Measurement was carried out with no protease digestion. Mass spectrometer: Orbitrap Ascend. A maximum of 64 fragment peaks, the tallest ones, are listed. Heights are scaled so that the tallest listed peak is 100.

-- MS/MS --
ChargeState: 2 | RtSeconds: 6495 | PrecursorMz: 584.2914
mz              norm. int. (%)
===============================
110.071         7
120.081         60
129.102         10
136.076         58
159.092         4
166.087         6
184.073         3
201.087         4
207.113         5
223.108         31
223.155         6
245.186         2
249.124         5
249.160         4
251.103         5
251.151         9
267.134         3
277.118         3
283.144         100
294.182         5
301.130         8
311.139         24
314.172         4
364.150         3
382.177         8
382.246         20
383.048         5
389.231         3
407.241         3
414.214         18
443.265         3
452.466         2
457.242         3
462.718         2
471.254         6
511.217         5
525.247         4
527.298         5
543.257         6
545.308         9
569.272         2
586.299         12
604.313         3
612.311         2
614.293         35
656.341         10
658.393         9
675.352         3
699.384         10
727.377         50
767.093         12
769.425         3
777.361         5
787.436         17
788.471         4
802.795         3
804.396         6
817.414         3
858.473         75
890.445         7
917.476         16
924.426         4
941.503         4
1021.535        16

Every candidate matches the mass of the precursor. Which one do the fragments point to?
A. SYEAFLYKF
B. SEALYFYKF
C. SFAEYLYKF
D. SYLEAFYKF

D fits best.

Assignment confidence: confident
What each peak is:
  166.087 y1+ +F
  294.182 y2+ +K
  457.242 y3+ +Y
  604.313 y4+ +F
  675.352 y5+ +A
  804.396 y6+ +E
  917.476 y7+ +L
  251.103 b2+ +SY
  586.299 y4-H2O+
  223.108 a2+
  314.172 int. LEA
  120.081 imm F
  136.076 imm Y
Another precursor seems to contribute: FYAELYHII (2+, m/z 584.81): y2+ 245.186, b2+ 311.139, b3+ 382.177, y3+ 382.246, b4+ 511.217, y4+ 545.308, y5+ 658.393, y6+ 787.436, y7+ 858.473, b7+ 924.426, y8+ 1021.535